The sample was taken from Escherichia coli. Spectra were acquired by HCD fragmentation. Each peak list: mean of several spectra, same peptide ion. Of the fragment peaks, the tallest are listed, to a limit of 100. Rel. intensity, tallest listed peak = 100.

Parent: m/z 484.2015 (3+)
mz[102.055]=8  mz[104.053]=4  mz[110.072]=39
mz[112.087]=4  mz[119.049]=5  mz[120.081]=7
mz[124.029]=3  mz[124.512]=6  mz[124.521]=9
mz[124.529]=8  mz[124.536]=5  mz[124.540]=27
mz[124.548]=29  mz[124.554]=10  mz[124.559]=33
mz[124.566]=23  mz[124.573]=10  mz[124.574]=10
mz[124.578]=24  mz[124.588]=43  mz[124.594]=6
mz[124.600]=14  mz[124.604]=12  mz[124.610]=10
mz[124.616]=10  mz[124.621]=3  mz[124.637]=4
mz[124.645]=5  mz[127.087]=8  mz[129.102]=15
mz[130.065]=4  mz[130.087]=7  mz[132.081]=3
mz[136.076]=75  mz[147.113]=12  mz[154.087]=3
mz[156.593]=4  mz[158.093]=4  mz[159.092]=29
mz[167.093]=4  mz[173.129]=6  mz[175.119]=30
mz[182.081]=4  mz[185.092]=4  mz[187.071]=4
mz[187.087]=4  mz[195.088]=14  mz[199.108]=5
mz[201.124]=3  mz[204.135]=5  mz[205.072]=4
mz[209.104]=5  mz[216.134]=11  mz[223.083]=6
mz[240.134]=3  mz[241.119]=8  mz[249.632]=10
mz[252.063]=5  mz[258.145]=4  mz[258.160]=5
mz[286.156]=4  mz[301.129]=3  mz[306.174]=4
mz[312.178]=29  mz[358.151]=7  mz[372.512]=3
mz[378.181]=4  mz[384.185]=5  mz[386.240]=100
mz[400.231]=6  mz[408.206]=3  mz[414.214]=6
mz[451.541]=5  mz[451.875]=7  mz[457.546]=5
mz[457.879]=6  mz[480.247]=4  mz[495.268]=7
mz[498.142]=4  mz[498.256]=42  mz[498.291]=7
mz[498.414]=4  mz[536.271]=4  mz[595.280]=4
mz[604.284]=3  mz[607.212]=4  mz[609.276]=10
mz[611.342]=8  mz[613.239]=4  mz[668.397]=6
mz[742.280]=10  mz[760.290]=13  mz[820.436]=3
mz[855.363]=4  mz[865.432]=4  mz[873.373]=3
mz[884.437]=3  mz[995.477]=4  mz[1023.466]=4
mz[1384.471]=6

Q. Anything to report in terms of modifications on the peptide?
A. Yes; phosphorylation on S5.

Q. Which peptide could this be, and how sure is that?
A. YGHES(+79.97)GEIWHR
Certainty: 0.99

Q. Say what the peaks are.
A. {"175.119": "y1+", "312.178": "y2+", "156.593": "y2++", "498.256": "y3+", "249.632": "y3++", "611.342": "y4+", "306.174": "y4++", "358.151": "b3+", "158.093": "y1-NH3+", "480.247": "y3-H2O+", "241.119": "y3-NH3++", "995.477": "y8-H3PO4+", "595.280": "y10-H3PO4++", "613.239": "b6-H3PO4+", "742.280": "b7-H3PO4+", "855.363": "b8-H3PO4+", "451.541": "prec-H3PO4+++", "102.055": "Imm-E", "110.072": "Imm-H", "112.087": "Imm-R-NH3", "136.076": "Imm-Y", "159.092": "Imm-W", "451.875": "prec-H3PO4+++ isotope"}

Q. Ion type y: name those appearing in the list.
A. y1, y2, y3 and y4.

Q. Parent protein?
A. Fatty acid metabolism regulator protein (fadR, P0A8V6), residues 215 to 225.